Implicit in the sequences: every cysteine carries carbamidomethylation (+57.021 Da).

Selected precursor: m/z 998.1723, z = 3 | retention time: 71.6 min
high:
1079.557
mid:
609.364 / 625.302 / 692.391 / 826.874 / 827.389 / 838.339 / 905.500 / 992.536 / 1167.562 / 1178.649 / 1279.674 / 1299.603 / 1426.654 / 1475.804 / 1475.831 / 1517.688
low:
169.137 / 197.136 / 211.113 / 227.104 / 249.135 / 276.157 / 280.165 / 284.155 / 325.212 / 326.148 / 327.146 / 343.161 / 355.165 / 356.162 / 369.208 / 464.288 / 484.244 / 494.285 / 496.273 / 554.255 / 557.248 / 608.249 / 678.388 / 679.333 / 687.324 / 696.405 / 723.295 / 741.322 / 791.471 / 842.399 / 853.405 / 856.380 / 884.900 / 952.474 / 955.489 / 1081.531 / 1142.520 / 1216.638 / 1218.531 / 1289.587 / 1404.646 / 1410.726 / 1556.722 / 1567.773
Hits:
1. LDPLGISCVNFDDAPVTVSSNVDLAVFK [very likely]
Molecular formula: C133H210N32O44S
Calculated monoisotopic mass: 2991.4899 Da
Bond coverage: 13 of 27
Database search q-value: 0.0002
Neutral mass: 2991.495 Da
Order not fixed by the main ion series: L1-G5, C8-V9, N10-A14, P15-V16, D23-L24, A25-K28
Matched peaks: y10 (1079.56), b14 (1517.69), y12 (1279.67), y9 (992.54), b6 (609.36), y11 (1178.65), y8 (905.50), y14 (1475.80), y6 (692.39), y4 (464.29), b9 (955.49), b5 (496.27), y7 (791.47), b7 (696.41), b7-H2O (678.39)

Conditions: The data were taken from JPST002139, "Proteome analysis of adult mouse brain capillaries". Source species: Mus musculus. Sample conditions: time: adult. Digestion of the proteins employed trypsin. Instrument of acquisition: TripleTOF 5600.